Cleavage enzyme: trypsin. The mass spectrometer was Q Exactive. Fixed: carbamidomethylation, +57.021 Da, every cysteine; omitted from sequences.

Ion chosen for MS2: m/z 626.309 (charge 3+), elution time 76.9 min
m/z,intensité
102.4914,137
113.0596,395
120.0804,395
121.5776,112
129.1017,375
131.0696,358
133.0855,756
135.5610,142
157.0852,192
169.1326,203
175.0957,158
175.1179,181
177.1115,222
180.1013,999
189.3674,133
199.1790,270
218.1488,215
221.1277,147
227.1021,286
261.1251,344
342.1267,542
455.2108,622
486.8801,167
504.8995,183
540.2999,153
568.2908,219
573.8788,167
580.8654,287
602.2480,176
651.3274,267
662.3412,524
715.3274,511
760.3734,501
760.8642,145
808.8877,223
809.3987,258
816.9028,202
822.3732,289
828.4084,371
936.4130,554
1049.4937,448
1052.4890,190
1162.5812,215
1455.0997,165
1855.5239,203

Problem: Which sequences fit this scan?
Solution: {"IM(+15.99)PEDIIINCSK(+114.04)DAK": 0.99}

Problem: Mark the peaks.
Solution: 129.1017 is y(1)-H2O; 218.1488 is y(2); 261.1251 is b(2); 342.1267 is int(PED); 455.2108 is int(PEDI); 568.2908 is int(PEDII); 602.2480 is b(5); 651.3274 is b(6)-CH4SO; 662.3412 is y(5); 715.3274 is b(6); 760.3734 is y(12)(2+); 808.8877 is y(13)(2+); 822.3732 is y(6); 828.4084 is b(7); 936.4130 is y(7); 1049.4937 is y(8); 1162.5812 is y(9)

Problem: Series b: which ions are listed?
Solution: b2, b5, b6 and b7.

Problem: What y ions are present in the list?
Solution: y2, y5, y6, y7, y8, y9, y12 and y13.